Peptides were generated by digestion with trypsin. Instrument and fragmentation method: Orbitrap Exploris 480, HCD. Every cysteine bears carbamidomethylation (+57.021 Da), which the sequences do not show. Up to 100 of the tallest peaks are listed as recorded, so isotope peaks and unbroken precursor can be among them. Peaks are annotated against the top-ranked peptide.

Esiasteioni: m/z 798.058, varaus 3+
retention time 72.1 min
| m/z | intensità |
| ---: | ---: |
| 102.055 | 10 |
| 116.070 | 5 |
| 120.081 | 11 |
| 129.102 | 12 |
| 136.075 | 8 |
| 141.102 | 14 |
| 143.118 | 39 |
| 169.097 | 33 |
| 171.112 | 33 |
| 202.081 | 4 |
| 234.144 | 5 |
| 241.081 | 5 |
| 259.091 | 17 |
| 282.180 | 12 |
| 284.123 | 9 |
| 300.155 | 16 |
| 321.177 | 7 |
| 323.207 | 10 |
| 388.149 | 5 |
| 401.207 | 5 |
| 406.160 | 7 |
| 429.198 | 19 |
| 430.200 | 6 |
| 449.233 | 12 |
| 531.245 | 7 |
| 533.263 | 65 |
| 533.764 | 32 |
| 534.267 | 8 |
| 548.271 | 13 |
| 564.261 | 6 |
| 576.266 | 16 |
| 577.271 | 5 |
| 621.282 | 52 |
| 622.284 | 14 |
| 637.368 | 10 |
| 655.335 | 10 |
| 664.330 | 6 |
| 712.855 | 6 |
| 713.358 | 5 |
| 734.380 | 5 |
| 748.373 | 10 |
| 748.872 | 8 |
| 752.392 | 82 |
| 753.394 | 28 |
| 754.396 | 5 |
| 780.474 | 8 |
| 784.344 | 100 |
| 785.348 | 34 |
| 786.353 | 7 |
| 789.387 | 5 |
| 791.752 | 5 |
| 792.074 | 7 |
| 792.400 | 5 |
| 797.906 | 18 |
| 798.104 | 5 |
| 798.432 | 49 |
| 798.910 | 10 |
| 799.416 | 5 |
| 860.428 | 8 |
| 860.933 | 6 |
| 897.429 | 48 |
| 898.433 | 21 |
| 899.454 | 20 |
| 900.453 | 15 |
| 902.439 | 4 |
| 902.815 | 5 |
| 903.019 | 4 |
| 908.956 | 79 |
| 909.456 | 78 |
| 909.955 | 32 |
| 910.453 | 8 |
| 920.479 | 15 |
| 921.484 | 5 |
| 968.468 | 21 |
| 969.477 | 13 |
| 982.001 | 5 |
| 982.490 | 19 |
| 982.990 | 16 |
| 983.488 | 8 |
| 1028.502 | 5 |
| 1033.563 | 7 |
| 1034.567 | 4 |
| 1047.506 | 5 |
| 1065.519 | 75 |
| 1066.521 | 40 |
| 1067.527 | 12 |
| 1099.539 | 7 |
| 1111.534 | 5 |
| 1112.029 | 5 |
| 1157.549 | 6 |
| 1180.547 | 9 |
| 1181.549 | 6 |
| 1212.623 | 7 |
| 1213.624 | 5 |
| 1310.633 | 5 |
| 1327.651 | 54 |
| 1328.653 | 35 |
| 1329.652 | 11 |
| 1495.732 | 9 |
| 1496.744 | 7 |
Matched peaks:
* 102.055 = imm(E)
* 120.081 = imm(F)
* 129.102 = y1-18
* 136.075 = imm(Y)
* 141.102 = int PA-28
* 143.118 = a2
* 169.097 = int PA
* 171.112 = b2
* 202.081 = int SN
* 234.144 = y2
* 241.081 = int EE-18
* 259.091 = int EE
* 282.180 = int PAI
* 284.123 = int DPA
* 300.155 = b3
* 321.177 = y3
* 323.207 = int PPK
* 388.149 = int GDQS
* 406.160 = int EEF
* 429.198 = b4
* 430.200 = b4 13C
* 449.233 = y4
* 533.263 = y10^2
* 533.764 = y10^2 13C
* 534.267 = y10^2 13C2
* 548.271 = a5
* 564.261 = y5
* 576.266 = b5
* 577.271 = b5 13C
* 621.282 = y6
* 622.284 = y6 13C
* 637.368 = int PPKSNL
* 655.335 = int PKSNLD
* 664.330 = b12^2
* 712.855 = b13^2
* 713.358 = b13^2 13C
* 748.373 = b14^2
* 748.872 = b14^2 13C
* 784.344 = y7
* 785.348 = y7 13C
* 786.353 = y7 13C2
* 860.428 = y16^2
* 860.933 = y16^2 13C
* 897.429 = y8
* 898.433 = y8 13C
* 908.956 = y17^2
* 909.456 = y17^2 13C
* 909.955 = y17^2 13C2
* 910.453 = y17^2 13C3
* 968.468 = y9
* 969.477 = y9 13C
* 982.490 = y18^2
* 982.990 = y18^2 13C
* 983.488 = y18^2 13C2
* 1065.519 = y10
* 1066.521 = y10 13C
* 1067.527 = y10 13C2
* 1099.539 = b10
* 1111.534 = y20^2
* 1112.029 = y20^2 13C
* 1180.547 = y11
* 1181.549 = y11 13C
* 1212.623 = b11
* 1213.624 = b11 13C
* 1310.633 = b12-17
* 1327.651 = b12
* 1328.653 = b12 13C
* 1329.652 = b12 13C2
* 1495.732 = b14
* 1496.744 = b14 13C
Candidate: GLEEFPPKSNLDPAIYGDQSSK [confident]
Modifications: none
Molecular formula: C106H162N26O37
Intensity explained: 79%
Cleavages seen: 16 of 21
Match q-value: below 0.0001
Measured neutral mass: 2391.152 Da
Stretches of unproven order: G1-L2, P7-N10, S21-K22